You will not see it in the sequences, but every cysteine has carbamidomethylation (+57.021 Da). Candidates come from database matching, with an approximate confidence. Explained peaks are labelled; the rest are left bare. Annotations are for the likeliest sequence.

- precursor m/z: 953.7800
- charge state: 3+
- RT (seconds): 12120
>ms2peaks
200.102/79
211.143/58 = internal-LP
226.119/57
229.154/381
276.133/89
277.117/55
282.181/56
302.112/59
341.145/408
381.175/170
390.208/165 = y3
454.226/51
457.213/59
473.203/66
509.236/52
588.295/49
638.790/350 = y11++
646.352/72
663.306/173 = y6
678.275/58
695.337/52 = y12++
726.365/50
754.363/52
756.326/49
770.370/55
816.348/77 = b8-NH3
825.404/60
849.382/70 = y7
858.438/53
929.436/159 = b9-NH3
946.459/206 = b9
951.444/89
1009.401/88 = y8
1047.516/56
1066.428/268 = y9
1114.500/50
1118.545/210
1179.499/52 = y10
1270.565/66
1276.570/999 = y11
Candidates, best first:
#1 QLGENFSGIYCSLLPLGCWSADSQR selected as M+1 - 0.90
Mods: only the fixed ones; Theoretical neutral mass: 2857.3163 Da; Bonds covered: 9 of 24; Neutral mass: 2858.318 Da (M+1 peak); Residues the ladder does not order: Q1-I9, Y10-L13, S20-D22, S23-R25

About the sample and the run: Sample source (organism): Homo sapiens. Experimental condition: material: cultured cells; medium: RPMI 1640 with 10% fetal calf serum. Digestion of the proteins employed trypsin. The method of fragmentation was HCD.